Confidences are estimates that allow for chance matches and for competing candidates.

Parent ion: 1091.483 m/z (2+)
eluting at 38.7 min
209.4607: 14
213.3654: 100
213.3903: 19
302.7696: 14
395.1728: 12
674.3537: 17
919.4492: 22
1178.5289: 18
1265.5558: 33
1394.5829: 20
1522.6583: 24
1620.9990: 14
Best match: VTASGNEGAESSGDSGTGGGGGTLR via the M+1 peak
How sure: 0.50
Other candidates: VTASGN[Deamidated]EGAESSGDSGTGGGGGTLR (prob. 0.10); something else (prob. 0.40)
Neutral mass: 2180.951 Da (M+1 peak)
Ion assignments for the first candidate:
y8+	674.3537
y11+	919.4492
y14+	1178.5289
y15+	1265.5558
y18+	1522.6583

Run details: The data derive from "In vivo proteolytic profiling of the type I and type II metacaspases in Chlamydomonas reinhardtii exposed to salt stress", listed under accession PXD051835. The biological source of the sample is Chlamydomonas reinhardtii. The sample: material: cells; extract: N-terminal peptides enriched by strong cation exchange; mix: wild type (light label) and metacaspase mutant (heavy label). Protein cleavage by trypsin. Instrument = Q Exactive HF; fragmentation = HCD.